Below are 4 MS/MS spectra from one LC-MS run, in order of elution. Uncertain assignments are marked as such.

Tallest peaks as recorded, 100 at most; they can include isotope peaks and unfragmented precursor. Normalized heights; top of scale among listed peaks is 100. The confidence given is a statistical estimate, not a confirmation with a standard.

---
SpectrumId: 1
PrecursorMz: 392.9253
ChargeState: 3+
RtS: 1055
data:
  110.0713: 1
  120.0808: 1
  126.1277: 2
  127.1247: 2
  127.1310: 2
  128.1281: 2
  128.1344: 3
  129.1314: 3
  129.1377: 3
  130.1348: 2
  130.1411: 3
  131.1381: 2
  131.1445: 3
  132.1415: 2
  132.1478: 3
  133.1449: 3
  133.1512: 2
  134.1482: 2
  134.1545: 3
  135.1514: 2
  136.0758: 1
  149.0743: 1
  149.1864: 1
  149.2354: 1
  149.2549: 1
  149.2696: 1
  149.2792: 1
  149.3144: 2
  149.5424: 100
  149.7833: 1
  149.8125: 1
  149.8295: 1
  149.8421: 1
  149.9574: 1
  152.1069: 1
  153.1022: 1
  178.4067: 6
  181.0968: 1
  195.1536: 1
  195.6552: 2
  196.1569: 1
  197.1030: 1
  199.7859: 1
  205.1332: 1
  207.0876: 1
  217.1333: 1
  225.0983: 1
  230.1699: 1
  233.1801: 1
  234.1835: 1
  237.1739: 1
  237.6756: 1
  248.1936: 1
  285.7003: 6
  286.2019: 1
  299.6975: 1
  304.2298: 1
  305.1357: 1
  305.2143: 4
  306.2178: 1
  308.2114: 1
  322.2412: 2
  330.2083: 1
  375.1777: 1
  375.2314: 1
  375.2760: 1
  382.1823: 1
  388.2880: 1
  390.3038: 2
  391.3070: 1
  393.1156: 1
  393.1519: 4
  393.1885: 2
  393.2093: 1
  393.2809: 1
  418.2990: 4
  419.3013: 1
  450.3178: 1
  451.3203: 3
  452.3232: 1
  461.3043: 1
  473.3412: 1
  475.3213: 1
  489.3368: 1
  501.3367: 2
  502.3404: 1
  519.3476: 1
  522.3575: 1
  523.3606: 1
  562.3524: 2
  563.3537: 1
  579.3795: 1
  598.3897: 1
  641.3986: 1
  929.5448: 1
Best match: no confident match

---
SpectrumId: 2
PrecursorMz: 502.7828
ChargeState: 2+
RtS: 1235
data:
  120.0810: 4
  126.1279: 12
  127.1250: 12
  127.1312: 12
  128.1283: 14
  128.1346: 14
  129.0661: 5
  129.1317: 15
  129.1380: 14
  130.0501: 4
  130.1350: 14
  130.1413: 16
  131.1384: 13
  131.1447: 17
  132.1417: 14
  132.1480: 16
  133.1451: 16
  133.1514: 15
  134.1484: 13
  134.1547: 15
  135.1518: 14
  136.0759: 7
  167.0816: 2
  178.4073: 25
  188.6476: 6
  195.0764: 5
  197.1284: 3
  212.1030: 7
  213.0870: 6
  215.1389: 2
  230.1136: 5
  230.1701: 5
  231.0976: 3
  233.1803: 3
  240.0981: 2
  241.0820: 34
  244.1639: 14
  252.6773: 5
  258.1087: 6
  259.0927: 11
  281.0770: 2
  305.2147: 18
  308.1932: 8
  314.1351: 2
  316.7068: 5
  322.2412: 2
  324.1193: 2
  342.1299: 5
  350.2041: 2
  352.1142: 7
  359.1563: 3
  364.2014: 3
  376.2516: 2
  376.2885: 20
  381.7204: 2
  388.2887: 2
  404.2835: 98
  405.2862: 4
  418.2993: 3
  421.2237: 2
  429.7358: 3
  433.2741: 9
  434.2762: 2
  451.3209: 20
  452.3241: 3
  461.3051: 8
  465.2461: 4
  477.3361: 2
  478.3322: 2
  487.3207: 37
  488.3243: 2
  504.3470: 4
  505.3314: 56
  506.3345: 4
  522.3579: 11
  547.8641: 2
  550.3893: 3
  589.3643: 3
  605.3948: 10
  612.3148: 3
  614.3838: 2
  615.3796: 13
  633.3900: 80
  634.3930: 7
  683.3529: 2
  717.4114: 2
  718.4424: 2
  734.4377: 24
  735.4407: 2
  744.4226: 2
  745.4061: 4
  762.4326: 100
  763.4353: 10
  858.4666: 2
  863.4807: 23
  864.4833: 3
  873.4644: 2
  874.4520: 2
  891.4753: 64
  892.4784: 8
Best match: no confident match

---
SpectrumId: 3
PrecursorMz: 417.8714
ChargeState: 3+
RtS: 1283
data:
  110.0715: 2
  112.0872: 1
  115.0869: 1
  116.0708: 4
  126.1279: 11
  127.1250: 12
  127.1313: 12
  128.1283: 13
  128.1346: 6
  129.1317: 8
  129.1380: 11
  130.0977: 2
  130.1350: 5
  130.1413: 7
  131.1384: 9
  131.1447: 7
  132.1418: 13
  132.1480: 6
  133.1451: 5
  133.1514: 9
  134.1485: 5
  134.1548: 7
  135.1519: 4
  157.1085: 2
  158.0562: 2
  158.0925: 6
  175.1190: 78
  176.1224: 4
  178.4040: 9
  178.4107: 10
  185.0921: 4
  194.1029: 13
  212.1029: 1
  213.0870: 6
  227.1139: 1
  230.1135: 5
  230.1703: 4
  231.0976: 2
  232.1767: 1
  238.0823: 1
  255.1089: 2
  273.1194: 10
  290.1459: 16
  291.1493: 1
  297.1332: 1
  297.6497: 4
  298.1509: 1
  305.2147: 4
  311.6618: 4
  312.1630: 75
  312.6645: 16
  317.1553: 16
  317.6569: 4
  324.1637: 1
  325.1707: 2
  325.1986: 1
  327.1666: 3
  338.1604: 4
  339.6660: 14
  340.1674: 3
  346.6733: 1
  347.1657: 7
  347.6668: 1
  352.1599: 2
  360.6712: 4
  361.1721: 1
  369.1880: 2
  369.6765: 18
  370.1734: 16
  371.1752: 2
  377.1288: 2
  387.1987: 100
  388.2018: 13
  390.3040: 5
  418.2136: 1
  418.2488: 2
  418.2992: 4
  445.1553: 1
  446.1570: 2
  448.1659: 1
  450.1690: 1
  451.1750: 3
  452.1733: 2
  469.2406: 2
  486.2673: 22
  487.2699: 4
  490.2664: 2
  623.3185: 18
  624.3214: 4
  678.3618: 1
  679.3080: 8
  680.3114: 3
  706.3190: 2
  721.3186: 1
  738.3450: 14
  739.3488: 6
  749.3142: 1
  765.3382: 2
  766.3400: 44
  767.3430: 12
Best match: no reliable match

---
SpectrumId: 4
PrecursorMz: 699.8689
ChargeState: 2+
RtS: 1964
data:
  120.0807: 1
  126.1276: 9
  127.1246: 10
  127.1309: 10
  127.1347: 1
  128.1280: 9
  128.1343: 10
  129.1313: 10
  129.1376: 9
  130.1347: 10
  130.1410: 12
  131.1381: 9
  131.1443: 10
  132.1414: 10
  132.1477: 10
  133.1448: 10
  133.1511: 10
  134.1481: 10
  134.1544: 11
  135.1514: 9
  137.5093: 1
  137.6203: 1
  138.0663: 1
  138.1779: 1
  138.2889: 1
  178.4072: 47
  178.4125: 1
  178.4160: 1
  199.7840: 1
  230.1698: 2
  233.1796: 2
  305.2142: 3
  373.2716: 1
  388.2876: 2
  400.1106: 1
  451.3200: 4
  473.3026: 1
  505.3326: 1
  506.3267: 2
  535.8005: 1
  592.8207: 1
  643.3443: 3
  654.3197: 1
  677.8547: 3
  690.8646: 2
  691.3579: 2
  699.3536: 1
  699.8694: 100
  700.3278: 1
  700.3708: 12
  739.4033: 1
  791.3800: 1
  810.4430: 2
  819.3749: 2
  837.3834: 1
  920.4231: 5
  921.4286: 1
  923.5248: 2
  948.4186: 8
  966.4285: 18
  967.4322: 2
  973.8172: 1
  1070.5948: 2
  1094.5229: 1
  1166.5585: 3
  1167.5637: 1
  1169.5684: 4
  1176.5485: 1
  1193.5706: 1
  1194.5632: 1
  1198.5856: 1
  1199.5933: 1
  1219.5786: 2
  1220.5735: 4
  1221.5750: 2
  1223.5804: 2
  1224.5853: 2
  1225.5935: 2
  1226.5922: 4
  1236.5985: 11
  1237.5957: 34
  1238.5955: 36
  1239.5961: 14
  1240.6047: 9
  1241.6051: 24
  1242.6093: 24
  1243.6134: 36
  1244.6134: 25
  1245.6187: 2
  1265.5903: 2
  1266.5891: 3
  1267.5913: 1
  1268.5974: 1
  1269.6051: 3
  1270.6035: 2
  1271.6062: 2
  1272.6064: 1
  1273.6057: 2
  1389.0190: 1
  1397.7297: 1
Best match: no confident match

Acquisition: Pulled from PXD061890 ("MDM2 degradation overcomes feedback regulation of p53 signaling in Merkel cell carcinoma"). Organism: Homo sapiens. The study tests whether degrading MDM2 (KTX-049, KT-253) activates p53 more potently than inhibiting it (DS-3032) in Merkel cell carcinoma. In this dataset, virus-positive MCC cell lines MKL-1 and WaGa were treated in triplicate with DMSO, KTX-049 or DS-3032 for 1 or 24 h. Their proteomes were profiled by TMT multiplexing, with each run being one fraction of a cell-line plex. The protein sample was treated with trypsin for digestion. Mass spectrometer Orbitrap Fusion Lumos, fragmentation HCD.